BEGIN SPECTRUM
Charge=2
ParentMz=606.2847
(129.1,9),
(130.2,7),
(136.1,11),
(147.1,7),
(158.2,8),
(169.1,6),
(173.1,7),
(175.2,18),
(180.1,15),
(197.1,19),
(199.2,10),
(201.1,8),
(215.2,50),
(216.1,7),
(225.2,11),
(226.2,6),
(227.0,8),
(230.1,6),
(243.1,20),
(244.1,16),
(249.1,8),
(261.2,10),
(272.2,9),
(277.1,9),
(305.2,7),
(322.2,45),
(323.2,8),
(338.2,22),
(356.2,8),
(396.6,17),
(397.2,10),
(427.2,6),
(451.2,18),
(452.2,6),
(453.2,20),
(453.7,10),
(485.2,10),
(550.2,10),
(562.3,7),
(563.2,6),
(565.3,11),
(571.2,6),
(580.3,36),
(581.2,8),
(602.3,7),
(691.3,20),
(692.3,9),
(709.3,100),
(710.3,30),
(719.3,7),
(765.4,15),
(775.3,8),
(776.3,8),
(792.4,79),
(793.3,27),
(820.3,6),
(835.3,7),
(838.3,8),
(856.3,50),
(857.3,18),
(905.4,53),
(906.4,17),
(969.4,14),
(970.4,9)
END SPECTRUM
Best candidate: ELLM(ox)EEEFR, 0.99
Modified residues: oxidation on M4
Monoisotopic mass: 1210.5540 Da
Error: +0.7 ppm
Share of listed intensity explained: 51%
Taxon: Trichodesmium erythraeum
Peak identities: {"y1-17": 158.2, "y1": 175.2, "a2": 215.2, "b2-18": 225.2, "b2": 243.1, "y2-17": 305.2, "y2": 322.2, "b3-18": 338.2, "b3": 356.2, "y3": 451.2, "y3 13C": 452.2, "b4-18 or y7(2+)": 485.2, "y4-18": 562.3, "y4": 580.3, "y4 13C": 581.2, "y5-18": 691.3, "y5-18 13C": 692.3, "y5": 709.3, "y5 13C": 710.3, "y6-18": 838.3, "y6": 856.3, "y6 13C": 857.3, "y7": 969.4, "y7 13C": 970.4}

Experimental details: This sample is of Trichodesmium erythraeum IMS101 origin. Recorded for this sample: strain: IMS101. Proteolysis was carried out with trypsin. Data acquired on Orbitrap Fusion. Fragments were measured at unit resolution, so match them within 0.5 m/z.